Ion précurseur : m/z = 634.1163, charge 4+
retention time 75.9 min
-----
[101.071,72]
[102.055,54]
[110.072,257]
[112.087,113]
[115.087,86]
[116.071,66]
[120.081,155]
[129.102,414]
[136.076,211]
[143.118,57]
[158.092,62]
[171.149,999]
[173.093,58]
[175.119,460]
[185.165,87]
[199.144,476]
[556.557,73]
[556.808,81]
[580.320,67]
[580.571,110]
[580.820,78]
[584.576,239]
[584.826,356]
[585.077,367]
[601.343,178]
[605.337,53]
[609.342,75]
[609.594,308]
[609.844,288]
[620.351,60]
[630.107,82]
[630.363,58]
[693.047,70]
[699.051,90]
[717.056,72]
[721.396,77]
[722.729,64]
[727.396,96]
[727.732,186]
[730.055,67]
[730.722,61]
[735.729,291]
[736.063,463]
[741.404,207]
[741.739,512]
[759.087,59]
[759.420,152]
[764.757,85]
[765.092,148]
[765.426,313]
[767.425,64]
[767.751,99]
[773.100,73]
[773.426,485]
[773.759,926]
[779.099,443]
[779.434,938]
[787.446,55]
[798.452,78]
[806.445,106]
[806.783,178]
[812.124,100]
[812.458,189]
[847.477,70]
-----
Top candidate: VVLGAHNLSRREPTRQVFAVQR
Confidence: highly likely
Formula: C110H185N39O30
Error: +8.3 ppm
Matched intensity: 50%
Bond coverage: 7 of 21
Protein match: Neutrophil elastase (ELANE, P08246)
Position in protein: 82-103
Organism: Homo sapiens
Measured neutral mass: 2532.436 Da
Explained peaks:
-----
[101.071,72] <imm. Q>
[102.055,54] <imm. E>
[110.072,257] <imm. H>
[112.087,113] <imm. R-NH3>
[115.087,86] <?>
[116.071,66] <?>
[120.081,155] <imm. F>
[129.102,414] <?>
[136.076,211] <?>
[143.118,57] <?>
[158.092,62] <y1-NH3>
[171.149,999] <a2>
[173.093,58] <?>
[175.119,460] <y1>
[185.165,87] <?>
[199.144,476] <b2>
[556.557,73] <?>
[556.808,81] <?>
[580.320,67] <?>
[580.571,110] <?>
[580.820,78] <?>
[584.576,239] <y20⁴⁺>
[584.826,356] <y20⁴⁺ 13C>
[585.077,367] <y20⁴⁺ 13C2>
[601.343,178] <y10²⁺>
[605.337,53] <?>
[609.342,75] <y21⁴⁺>
[609.594,308] <?>
[609.844,288] <?>
[620.351,60] <y5>
[630.107,82] <?>
[630.363,58] <?>
[693.047,70] <?>
[699.051,90] <?>
[717.056,72] <?>
[721.396,77] <?>
[722.729,64] <?>
[727.396,96] <?>
[727.732,186] <?>
[730.055,67] <?>
[730.722,61] <?>
[735.729,291] <?>
[736.063,463] <?>
[741.404,207] <y19³⁺>
[741.739,512] <y19³⁺ 13C>
[759.087,59] <?>
[759.420,152] <?>
[764.757,85] <?>
[765.092,148] <?>
[765.426,313] <?>
[767.425,64] <?>
[767.751,99] <?>
[773.100,73] <?>
[773.426,485] <?>
[773.759,926] <?>
[779.099,443] <y20³⁺>
[779.434,938] <y20³⁺ 13C>
[787.446,55] <b8-NH3>
[798.452,78] <?>
[806.445,106] <?>
[806.783,178] <?>
[812.124,100] <y21³⁺>
[812.458,189] <y21³⁺ 13C>
[847.477,70] <y7>
-----

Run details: This one is from Homo sapiens. Recorded for this sample: method: Q Exactive, nanoUPLC C18, data-dependent MS/MS; material: archaeological dental calculus; extract: FASP tryptic peptides. Protease used: trypsin. Ions fragmented via HCD.